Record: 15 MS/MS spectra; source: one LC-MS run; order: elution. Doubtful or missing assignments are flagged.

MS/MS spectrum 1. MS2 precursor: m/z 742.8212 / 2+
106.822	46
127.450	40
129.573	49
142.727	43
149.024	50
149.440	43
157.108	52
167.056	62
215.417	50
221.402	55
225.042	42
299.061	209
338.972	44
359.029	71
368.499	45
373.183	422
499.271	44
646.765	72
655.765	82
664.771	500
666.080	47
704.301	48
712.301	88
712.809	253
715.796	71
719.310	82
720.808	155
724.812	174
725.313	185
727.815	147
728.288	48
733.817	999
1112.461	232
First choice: RTDAPSEGGEGSGSR plus a sodium ion in place of a proton (+21.982 Da), site not determined
Confidence: low, 40%
Identified fragments:
157.108: y1-H2O
373.183: b3
646.765: b14-H2O++
655.765: b14++
664.771: y14++
728.288: y8
733.817: parent-H2O++
1112.461: y12

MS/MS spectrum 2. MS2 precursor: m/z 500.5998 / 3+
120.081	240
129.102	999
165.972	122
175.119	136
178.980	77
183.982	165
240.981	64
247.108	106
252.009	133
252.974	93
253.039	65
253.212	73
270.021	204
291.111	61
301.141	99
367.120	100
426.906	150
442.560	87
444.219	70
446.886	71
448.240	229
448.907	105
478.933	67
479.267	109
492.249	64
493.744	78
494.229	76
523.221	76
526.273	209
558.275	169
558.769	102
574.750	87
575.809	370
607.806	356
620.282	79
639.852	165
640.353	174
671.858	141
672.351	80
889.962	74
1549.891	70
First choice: GVKVEVTH(+15.99)RGNMR isolated at M+1
Confidence: low, 45%
Other candidates: GVKVEVTHRGNM(+15.99)R isolated at M+1 [low, 40%]
The doubt is over which residue is modified.
Identified fragments under the best match:
129.102: a2
175.119: y1
444.219: y7++
448.240: y11+++
493.744: y8++
558.275: y9++
607.806: y10++
671.858: y11++

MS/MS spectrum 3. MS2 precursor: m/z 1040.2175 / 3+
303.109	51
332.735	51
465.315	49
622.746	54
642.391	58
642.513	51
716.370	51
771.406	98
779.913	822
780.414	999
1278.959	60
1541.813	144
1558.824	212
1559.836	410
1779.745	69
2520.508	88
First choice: LFSAAAAATVDTATAPVVKPRSGGGKGGESTNK isolated at M+2
Confidence: low, 60%
Identified fragments:
771.406: y16-NH3++
779.913: y16++
780.414: y16++ M+1
1541.813: y16-NH3
1558.824: b17
1559.836: b17 M+1

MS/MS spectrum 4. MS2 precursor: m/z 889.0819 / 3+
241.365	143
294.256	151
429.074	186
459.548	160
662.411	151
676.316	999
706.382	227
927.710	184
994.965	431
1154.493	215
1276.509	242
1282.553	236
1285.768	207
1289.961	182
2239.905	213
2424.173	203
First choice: GGRGYGQPPQQQQQYGGPQEYQGR isolated at M+1
Confidence: low, 60%
Identified fragments:
676.316: b7
994.965: y17++

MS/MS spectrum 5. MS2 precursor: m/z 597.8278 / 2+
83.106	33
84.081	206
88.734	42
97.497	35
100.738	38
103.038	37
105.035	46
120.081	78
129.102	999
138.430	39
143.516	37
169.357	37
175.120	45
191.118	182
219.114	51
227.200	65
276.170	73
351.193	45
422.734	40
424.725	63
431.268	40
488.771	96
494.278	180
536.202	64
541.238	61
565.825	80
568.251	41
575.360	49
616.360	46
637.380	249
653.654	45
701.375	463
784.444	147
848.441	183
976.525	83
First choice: AFKFPMRP(+15.99)GK
Confidence: very low, 25%
Other candidates: AFKFPM(+15.99)RPGK [very low, 15%]
The doubt is over which residue is modified.
Identified fragments under the best match:
84.081: imm(K-NH3)
120.081: imm(F)
129.102: y1-H2O
191.118: a2
219.114: b2
351.193: y6++
424.725: y7++
488.771: y8++
494.278: b4
701.375: y6
848.441: y7
976.525: y8

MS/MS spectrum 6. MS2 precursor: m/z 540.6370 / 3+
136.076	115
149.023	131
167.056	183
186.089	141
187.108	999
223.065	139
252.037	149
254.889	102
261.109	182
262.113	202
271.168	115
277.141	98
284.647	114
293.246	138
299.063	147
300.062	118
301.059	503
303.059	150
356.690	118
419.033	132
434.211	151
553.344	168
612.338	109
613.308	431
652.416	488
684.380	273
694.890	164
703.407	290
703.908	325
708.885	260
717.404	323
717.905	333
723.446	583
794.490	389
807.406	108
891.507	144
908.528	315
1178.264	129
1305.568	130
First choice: STRGPNVNAAVRPLPA
Confidence: high, 99%
Share of listed intensity explained: 53%
Backbone bonds with an ion: 8 of 15
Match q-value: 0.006
Identified fragments:
186.089: int NA
187.108: y2
356.690: b7++
553.344: y5
612.338: b12++
613.308: b6
652.416: y6
708.885: b14-NH3++
717.404: b14++
717.905: b14++ M+1
723.446: y7
794.490: y8
891.507: y9-NH3
908.528: y9

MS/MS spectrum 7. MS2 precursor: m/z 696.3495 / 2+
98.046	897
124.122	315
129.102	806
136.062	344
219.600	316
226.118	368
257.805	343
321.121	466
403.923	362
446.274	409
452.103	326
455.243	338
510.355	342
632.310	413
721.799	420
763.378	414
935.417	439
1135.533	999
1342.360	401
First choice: KQSLGDGLESW(+15.99)R
Confidence: very low, 35%
Identified fragments:
632.310: y11++
763.378: y6
935.417: y8
1135.533: y10

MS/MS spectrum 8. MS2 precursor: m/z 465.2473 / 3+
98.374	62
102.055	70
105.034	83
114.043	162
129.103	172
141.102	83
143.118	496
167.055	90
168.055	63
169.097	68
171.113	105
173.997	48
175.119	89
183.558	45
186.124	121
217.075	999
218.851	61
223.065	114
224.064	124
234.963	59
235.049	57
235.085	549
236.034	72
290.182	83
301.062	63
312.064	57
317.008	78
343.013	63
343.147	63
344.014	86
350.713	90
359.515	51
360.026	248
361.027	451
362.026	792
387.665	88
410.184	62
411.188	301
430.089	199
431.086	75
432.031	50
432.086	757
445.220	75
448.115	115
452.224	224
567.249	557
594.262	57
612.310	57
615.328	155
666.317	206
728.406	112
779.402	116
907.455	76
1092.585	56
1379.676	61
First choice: AVMK(+57.02)QLVDNYR
Confidence: medium, 70%
Identified fragments:
143.118: a2
171.113: b2
175.119: y1
445.220: int MK(+57.02)Q
452.224: y3
567.249: y4
612.310: y9++
615.328: b5
666.317: y5
728.406: b6
779.402: y6
907.455: y7
1092.585: y8

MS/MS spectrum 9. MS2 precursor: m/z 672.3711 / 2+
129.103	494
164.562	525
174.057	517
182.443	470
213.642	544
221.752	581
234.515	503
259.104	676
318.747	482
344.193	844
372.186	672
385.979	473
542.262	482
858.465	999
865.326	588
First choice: GSNLLVNNDGVLK isolated at M+1
Confidence: fairly high, 85%
Share of listed intensity explained: 42%
Backbone bonds with an ion: 3 of 12
Identified fragments:
129.103: y1-H2O
259.104: b3
344.193: a4
372.186: b4
858.465: y8

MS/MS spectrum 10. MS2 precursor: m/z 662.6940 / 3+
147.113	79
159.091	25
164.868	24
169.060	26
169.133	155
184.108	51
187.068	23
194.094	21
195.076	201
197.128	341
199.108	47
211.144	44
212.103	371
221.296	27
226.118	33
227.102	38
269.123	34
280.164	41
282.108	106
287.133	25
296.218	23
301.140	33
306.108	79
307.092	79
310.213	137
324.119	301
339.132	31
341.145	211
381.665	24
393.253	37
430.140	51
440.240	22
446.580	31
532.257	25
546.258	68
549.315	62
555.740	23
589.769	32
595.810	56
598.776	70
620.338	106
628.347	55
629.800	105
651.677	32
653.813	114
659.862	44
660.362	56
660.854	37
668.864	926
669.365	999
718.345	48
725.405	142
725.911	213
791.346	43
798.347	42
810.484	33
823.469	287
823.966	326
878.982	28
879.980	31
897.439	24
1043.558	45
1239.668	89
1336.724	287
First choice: NPEPVLPPVSARPEQVEK
Confidence: fairly high, 90%
Share of listed intensity explained: 77%
Backbone bonds with an ion: 6 of 17
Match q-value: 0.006
Identified fragments:
147.113: y1
169.133: int PV-CO
184.108: a2
194.094: b2-H2O
195.076: b2-NH3
197.128: int PV
199.108: int PE-CO
211.144: int LP
212.103: b2
227.102: int PE
310.213: int PVL
324.119: b3-NH3
341.145: b3
549.315: y15+++
620.338: y11++
659.862: y12-H2O++
660.362: y12-H2O++ M+1
668.864: y12++
669.365: b13-NH3++
725.405: y13++
725.911: y13++ M+1
823.469: y15++
823.966: y15++ M+1
878.982: y16-H2O++
1239.668: y11
1336.724: y12

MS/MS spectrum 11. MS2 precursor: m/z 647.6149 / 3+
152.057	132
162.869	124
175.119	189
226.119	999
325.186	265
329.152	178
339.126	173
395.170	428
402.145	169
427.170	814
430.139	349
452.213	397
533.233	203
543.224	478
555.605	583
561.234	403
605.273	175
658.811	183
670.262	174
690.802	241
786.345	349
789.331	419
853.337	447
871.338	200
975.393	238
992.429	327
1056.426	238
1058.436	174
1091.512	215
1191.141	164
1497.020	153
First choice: EGTC(+57.02)LPQVGQWNM(+15.99)M(+31.99)NK
Confidence: very low, 15%
Other candidates: EGTC(+57.02)LPQVGQW(+31.99)NM(+15.99)MNK [very low, 10%]; EGTC(+57.02)LPQVGQW(+31.99)NMM(+15.99)NK [very low, 10%]
The doubt is over which residue is modified.
Identified fragments under the best match:
325.186: int PQV
430.139: b4-H2O
543.224: b5-H2O
561.234: b5
690.802: y11++
786.345: b7
871.338: y6
992.429: y8-CH4SO
1056.426: y8

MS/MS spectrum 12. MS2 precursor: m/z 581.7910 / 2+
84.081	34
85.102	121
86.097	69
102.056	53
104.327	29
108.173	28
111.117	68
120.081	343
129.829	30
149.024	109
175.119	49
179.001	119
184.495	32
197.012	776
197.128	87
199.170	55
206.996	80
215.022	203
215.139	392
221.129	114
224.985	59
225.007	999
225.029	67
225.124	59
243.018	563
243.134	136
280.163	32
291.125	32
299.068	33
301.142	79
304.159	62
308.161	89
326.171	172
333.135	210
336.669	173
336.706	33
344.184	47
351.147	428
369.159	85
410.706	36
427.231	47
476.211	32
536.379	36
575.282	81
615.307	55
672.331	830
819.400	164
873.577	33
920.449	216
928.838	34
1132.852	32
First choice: ELTFPVD(+57.02)ER
Confidence: medium, 75%
Identified fragments:
86.097: imm(L/I)
102.056: a1
120.081: imm(F)
175.119: y1
215.139: a2
225.124: b2-H2O
243.134: b2
304.159: y2
326.171: b3-H2O
336.669: y5++
344.184: b3
476.211: y3
575.282: y4
672.331: y5
819.400: y6
920.449: y7

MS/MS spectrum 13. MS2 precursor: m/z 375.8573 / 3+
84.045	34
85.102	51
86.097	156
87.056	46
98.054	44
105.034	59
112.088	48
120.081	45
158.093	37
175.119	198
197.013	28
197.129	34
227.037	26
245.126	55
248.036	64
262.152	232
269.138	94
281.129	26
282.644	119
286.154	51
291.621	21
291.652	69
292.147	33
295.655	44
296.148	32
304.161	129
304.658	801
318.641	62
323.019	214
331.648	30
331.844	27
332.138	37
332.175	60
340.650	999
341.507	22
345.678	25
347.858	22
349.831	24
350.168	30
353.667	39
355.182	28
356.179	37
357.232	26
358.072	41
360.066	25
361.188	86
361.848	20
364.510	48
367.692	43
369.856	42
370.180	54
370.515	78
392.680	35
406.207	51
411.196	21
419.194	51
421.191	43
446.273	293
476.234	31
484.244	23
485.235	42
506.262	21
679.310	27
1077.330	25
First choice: NTVLVDALSR, carrying a calcium ion in place of two protons (+37.947 Da) at an undetermined site
Confidence: fairly high, 90%
Identified fragments:
86.097: imm(L/I)
87.056: a1
112.088: imm(R-NH3)
158.093: y1-NH3
175.119: y1
245.126: y2-NH3
262.152: y2
304.161: y8+++
369.856: parent-H2O+++
370.180: parent-NH3+++
406.207: y7++
446.273: y4
506.262: y9++

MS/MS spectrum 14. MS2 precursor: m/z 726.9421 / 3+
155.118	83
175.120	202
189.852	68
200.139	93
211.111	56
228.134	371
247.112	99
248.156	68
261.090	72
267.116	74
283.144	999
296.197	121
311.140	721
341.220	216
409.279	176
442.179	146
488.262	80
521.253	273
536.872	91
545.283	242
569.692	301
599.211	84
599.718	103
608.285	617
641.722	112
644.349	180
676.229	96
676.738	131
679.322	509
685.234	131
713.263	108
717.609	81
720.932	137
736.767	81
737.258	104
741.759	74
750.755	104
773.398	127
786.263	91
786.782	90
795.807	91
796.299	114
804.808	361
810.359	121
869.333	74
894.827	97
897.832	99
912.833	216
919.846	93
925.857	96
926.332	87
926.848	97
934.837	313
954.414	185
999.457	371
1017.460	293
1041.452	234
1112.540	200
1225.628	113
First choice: FYMEPETSDSGSMASGSMAR + a calcium ion in place of two protons (+37.947 Da) (site open)
Confidence: fairly high, 90%
Identified fragments:
175.120: y1
261.090: int ME
283.144: a2
311.140: b2
442.179: b3
521.253: y5
608.285: y6
679.322: y7
720.932: parent-H2O+++
795.807: y16-H2O++
796.299: y16-NH3++
804.808: y16++
810.359: y8
869.333: y17++
926.332: y18-NH3++
934.837: y18++
954.414: y10
1041.452: y11

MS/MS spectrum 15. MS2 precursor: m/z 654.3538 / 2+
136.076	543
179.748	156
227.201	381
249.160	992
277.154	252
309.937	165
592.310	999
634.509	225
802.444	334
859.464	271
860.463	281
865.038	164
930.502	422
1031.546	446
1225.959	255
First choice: LYTAGPLPFNSK
Confidence: fairly high, 90%
Share of listed intensity explained: 77%
Backbone bonds with an ion: 5 of 11
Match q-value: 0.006
Identified fragments:
136.076: imm(Y)
249.160: a2
277.154: b2
592.310: y5
802.444: y7
859.464: y8
860.463: y8 M+1
930.502: y9
1031.546: y10

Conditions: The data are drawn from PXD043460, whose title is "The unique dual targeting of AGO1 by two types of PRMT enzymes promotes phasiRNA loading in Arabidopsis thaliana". Source organism: Arabidopsis thaliana. SDS-PAGE band excised, reduced (DTT), alkylated (iodoacetamide), in-gel trypsin digest; nanoLC C18 (Easy-nLC 1000) coupled to Q Exactive Plus, positive mode, DDA top10 HCD. Sample conditions: extract: in-gel trypsin digest. Peptides were produced with trypsin as the protease.